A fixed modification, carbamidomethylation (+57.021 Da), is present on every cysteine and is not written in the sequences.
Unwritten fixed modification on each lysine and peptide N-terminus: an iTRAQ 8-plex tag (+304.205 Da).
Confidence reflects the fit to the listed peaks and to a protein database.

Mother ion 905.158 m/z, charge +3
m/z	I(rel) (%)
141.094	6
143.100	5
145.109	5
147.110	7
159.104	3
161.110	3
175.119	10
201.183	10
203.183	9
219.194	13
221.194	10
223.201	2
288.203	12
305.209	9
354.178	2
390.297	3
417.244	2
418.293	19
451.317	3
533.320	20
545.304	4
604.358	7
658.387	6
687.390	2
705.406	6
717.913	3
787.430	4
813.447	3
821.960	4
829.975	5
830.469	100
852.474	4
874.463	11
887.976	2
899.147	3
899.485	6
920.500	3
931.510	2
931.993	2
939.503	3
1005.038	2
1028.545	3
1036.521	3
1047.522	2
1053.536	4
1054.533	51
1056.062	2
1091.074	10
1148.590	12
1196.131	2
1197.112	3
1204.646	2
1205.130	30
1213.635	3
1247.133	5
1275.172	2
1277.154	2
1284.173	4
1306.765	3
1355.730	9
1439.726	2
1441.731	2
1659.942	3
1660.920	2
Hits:
1) IDATFSDPQQKSEIQELR (prob. 99%)
Modifications: only the fixed ones
Chemical formula: C104[13C]14H193N31[15N]2O39
Theoretical neutral mass: 2712.4544 Da
Matched intensity: 72%
Protein match: Lipoprotein, type 6 (PHATRDRAFT_54971, B7G935)
Position in protein: 81-98
Species: Phaeodactylum tricornutum
Order taken from the database: P8-Q9
Matched peaks: 175.119: y1; 288.203: y2; 354.178: internal PQQ; 390.297: a1; 417.244: y3; 418.293: b1; 533.320: b2; 545.304: y4; 604.358: b3; 658.387: y5; 687.390: b4-H2O; 705.406: b4; 717.913: y9 2+; 787.430: y6; 821.960: y11-NH3 2+; 830.469: y11 2+; 852.474: b5; 874.463: y7; 887.976: y12 2+; 899.147: prec-H2O 3+; 899.485: prec-NH3 3+; 920.500: b11 2+; 931.510: y13 2+; 939.503: b6; 1005.038: y14 2+; 1028.545: b13 2+; 1036.521: b7-H2O; 1054.533: b7; 1091.074: y16 2+; 1148.590: y17 2+; 1205.130: b16-NH3 2+; 1213.635: b16 2+; 1306.765: y8; 1659.942: y11

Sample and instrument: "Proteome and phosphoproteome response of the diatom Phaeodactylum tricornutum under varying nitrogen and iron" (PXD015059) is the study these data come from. Taxonomy: Phaeodactylum tricornutum. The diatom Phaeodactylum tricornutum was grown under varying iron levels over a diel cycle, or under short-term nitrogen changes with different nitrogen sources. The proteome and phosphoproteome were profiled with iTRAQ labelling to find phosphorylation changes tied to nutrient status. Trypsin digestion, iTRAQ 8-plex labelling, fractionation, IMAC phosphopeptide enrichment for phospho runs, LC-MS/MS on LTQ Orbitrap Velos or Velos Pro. Sample conditions: material: cells. The proteins had been digested by trypsin. Instrument for these spectra: LTQ Orbitrap Velos.